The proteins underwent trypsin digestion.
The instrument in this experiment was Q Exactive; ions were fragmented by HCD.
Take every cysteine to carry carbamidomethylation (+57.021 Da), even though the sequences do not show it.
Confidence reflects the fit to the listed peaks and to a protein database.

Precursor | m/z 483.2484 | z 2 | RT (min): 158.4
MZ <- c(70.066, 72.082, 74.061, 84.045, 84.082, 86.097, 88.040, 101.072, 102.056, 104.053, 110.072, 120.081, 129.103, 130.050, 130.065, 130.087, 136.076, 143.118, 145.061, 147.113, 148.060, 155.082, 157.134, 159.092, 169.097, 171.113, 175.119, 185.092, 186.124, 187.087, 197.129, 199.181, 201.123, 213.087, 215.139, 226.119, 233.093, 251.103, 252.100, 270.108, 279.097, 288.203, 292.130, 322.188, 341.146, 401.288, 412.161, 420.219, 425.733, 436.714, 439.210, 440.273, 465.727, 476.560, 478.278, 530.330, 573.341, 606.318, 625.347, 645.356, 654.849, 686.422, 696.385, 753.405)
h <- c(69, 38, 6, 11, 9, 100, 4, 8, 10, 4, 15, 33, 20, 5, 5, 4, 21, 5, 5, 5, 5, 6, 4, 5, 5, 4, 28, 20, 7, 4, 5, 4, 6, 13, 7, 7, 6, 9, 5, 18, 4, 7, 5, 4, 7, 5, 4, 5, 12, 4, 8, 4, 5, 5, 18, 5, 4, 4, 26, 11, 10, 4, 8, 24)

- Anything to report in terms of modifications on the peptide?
  No, none.

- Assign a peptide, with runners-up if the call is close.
  1. DPGAFGVFR [99%]

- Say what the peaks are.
  70.066 → immonium P
72.082 → immonium V
88.040 → a1
120.081 → immonium F
155.082 → internal PG
175.119 → y1
185.092 → a2
213.087 → b2
226.119 → internal PGA
252.100 → b3-18
270.108 → b3
322.188 → y2
341.146 → b4
425.733 → y8(2+)
478.278 → y4
625.347 → y5
696.385 → y6
753.405 → y7

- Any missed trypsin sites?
  Zero.